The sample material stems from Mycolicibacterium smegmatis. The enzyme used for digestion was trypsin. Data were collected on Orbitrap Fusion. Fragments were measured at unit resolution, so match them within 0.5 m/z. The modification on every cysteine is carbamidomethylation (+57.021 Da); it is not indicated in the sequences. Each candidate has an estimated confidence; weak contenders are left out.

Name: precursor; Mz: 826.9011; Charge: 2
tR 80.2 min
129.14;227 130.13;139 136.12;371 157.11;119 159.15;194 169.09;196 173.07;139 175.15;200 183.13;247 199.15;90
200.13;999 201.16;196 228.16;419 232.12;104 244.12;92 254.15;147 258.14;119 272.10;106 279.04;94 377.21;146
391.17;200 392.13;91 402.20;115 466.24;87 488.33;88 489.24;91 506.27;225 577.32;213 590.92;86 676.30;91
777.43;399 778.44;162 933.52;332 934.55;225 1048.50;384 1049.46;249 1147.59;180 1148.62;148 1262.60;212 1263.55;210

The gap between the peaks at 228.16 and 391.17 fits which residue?
The interval measures 163.01 and matches tyrosine (Y), residue mass 163.06.

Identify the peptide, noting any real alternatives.
NLYDVDGVTVAEAMR, probability 0.99

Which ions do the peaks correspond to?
[(136.12, "imm. Y"), (157.11, "y1-H2O+"), (175.15, "y1+"), (200.13, "a2+"), (228.16, "b2+"), (377.21, "y3+"), (391.17, "b3+"), (488.33, "b4-H2O+ or y4-H2O+"), (489.24, "b4-NH3+ or y4-NH3+"), (506.27, "y4+ or b4+"), (577.32, "y5+"), (676.30, "y6+"), (777.43, "y7+"), (778.44, "y7+ iso1"), (933.52, "y9+"), (934.55, "y9+ iso1"), (1048.50, "y10+"), (1049.46, "y10+ iso1"), (1147.59, "y11+ or b11+"), (1262.60, "y12+"), (1263.55, "y12+ iso1")]